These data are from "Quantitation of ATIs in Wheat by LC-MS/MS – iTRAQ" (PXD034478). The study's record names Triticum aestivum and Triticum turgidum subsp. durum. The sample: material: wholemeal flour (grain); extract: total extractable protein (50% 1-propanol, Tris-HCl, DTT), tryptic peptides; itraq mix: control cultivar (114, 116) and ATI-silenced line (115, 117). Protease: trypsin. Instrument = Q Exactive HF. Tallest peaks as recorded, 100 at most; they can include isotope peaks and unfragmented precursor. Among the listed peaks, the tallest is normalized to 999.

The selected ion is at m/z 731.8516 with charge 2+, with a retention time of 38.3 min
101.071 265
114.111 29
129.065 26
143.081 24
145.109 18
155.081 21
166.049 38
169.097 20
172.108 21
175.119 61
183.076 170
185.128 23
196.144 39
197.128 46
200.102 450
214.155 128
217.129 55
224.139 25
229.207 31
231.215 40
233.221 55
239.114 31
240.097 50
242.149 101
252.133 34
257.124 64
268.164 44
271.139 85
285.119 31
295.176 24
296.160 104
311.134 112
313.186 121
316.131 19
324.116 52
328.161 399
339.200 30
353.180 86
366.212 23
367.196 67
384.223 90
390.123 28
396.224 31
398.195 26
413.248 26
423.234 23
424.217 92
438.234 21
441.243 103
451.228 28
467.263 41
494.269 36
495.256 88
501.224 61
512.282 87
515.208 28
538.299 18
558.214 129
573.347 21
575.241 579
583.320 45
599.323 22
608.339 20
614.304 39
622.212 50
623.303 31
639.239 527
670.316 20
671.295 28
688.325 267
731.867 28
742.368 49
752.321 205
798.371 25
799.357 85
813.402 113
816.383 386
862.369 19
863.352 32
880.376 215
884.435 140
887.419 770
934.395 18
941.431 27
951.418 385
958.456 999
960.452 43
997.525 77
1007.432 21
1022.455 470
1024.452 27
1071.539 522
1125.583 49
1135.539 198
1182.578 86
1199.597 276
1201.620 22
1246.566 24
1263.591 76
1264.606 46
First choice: AQQLAAQLPAM[Oxidation]C[Methylthio]R 99%
Formula: C59H103N19O18S3
Identified fragments:
175.119  y1
324.116  y2
639.239  y5
752.321  y6
880.376  y7
951.418  y8
1022.455  y9
1135.539  y10
1263.591  y11
200.102  b2
328.161  b3
441.243  b4
512.282  b5
583.320  b6
575.241  y5-CH4SO
622.212  y5-NH3
688.325  y6-CH4SO
816.383  y7-CH4SO
863.352  y7-NH3
887.419  y8-CH4SO
934.395  y8-NH3
958.456  y9-CH4SO
1071.539  y10-CH4SO
1199.597  y11-CH4SO
1246.566  y11-NH3
183.076  b2-NH3
311.134  b3-NH3
423.234  b4-H2O
424.217  b4-NH3
494.269  b5-H2O
495.256  b5-NH3
172.108  a2
413.248  a4
271.139  internal AAQ
313.186  internal QLA
316.131  internal PAM[Oxidation]
339.200  internal QLP
384.223  internal QLAA
101.071  imm Q
114.111  reporter